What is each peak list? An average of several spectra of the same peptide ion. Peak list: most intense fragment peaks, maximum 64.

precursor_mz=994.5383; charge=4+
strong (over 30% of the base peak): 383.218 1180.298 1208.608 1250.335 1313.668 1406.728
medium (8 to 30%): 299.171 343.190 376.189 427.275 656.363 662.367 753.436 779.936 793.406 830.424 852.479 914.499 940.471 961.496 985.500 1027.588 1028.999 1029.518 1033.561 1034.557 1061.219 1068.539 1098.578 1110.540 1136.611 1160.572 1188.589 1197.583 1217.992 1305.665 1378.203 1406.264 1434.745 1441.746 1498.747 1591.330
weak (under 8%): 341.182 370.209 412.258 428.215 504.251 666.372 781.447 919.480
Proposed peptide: LIPLMILN[Deamidated]ALAGKPLPVYGNGQQIRDWLYVEDHAR
Estimated confidence: 0.90
PTMs: deamidation on N8
Bonds covered: 12 of 34
Residues whose order the peaks leave open: N8-L10, A11-K13, P14-L15, P16-V17, G19-D26, W27-D32, H33-R35
Peak annotations: 370.209 -> internal-QQI; 383.218 -> y3; 961.496 -> y25^3; 985.500 -> y8-NH3; 1028.999 -> y17^2; 1029.518 -> y17^2+i; 1061.219 -> y28^3; 1110.540 -> y18^2; 1136.611 -> y30^3; 1180.298 -> y31^3; 1188.589 -> y9; 1208.608 -> y20^2; 1217.992 -> y32^3; 1250.335 -> y33^3; 1313.668 -> y22^2; 1441.746 -> y25^2; 1591.330 -> y28^2

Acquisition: Organism of origin: Escherichia coli. Fragmentation | HCD.